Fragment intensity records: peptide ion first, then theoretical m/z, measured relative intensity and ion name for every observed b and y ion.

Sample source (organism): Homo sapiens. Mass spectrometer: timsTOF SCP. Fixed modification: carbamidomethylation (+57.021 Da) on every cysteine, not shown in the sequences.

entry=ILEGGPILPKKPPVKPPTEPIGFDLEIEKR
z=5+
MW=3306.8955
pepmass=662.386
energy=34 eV
     Ion m/z            I          Ion
      227.18           41           b2
      303.21           46           y2
      356.22           43           b3
      394.24          100         y6++
      432.26           69           y3
      451.75           92         y7++
      509.82           35        b10++
      525.28           45         y8++
      545.34           76           y4
      553.80           54         y9++
      567.31           53           b6
      610.34           37        y10++
      658.86           59        y11++
      674.38           55           y5
      680.40           64           b7
      723.39           45        y12++
      787.47           44           y6
      822.44            7        y14++
      870.96           24        y15++
      902.49           60           y7
     1049.56           42           y8
     1106.58           50           y9
//

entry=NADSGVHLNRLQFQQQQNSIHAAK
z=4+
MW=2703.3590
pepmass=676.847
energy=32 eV
     Ion m/z            I          Ion
      289.19           23           y3
      301.11           13           b3
      341.15           24         b7++
      388.15           40           b4
      426.25           39           y4
      434.74           39         y8++
      498.76           50         y9++
      532.77           44        b10++
      539.33            7           y5
      544.24           23           b6
      562.79           69        y10++
      626.36           28           y6
      653.34           46        b12++
      681.30           32           b7
      726.87           37        b13++
      740.40          100           y7
      790.90           61        b14++
      794.38           40           b8
      854.93           54        b15++
      868.46           47           y8
      996.52           42           y9
     1012.54           36        y17++
     1040.01           47        b18++
//

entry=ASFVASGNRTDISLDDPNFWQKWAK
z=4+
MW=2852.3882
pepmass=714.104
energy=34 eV
     Ion m/z            I          Ion
      306.14           39           b3
      404.23           93           y3
      405.21           69           b4
      476.25           68           b5
      497.27           45         y7++
      532.32           45           y4
      602.82          100         y9++
      660.38           46           y5
      717.84           74        y11++
      825.39           29        b16++
      846.46           49           y6
      993.53           25           y7
     1107.57           12           y8
//

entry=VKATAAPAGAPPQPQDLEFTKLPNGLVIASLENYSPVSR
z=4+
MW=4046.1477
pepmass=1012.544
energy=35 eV
     Ion m/z            I          Ion
      411.71           23         y7++
      458.27           71           y4
      471.29           22           b5
      542.33           50           b6
      545.30          100           y5
      576.29           22        y10++
      580.82           33        b13++
      611.81           53        y11++
      668.35           40        y12++
      708.37           51           y6
      717.88           37        y13++
      822.41           25           y7
      838.48           25          b10
      871.96           55        b18++
      945.49           11        b19++
      951.45           11           y8
     1064.54           16           y9
     1151.57           13          y10
     1160.64           30          b13
     1222.61           35          y11
     1413.28           30        b28++
//

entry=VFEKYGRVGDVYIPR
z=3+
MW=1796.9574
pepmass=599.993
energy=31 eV
     Ion m/z            I          Ion
      247.14           41           b2
      272.17           48           y2
      376.19           48           b3
      385.26           49           y3
      440.74           48         b7++
      504.28           27           b4
      537.81           74         y9++
      548.32           86           y4
      566.32           40        y10++
      576.30           22        b10++
      647.39           32           y5
      647.85           52        y11++
      707.36           56        b12++
      711.90           91        y12++
      776.42          100        y13++
      819.44           52           y7
      849.95           59        y14++
      918.50           35           y8
//

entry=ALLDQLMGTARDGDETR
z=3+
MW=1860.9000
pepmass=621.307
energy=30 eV
     Ion m/z            I          Ion
      276.17           47           y2
      298.21            7           b3
      405.21           45           y3
      413.24           44           b4
      460.22           57         y8++
      510.74           66         y9++
      539.25          100        y10++
      541.30           14           b5
      577.26           13           y5
      604.77           46        y11++
      654.38            6           b6
      661.31           23        y12++
      692.28           41           y6
      725.34           45        y13++
      782.85           42        y14++
      839.40           52        y15++
      844.40           47        b16++
      895.94           26        y16++
//

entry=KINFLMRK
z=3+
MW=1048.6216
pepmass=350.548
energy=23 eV
     Ion m/z            I          Ion
      356.23           50           b3
      434.25           38           y3
      461.27           84         y7++
      503.30           40           b4
      547.34          100           y4
      694.41           24           y5
      808.45            9           y6
//

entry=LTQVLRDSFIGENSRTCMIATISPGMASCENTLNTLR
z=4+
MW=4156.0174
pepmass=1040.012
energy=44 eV
     Ion m/z            I          Ion
      343.20           12           b3
      389.25          100           y3
      503.29           54           y4
      555.35           74           b5
      560.77          100         y9++
      587.33           50        b10++
      604.29           59        y10++
      616.38           76           y5
      705.33           59        y12++
      711.45           36           b6
      717.43           78           y6
      782.37           58        y14++
      825.88           28        y15++
      831.47           37           y7
      882.42           59        y16++
      960.51           24           y8
     1120.54           36           y9
     1207.57           60          y10
     1254.14           49        b22++
     1278.61           65          y11
//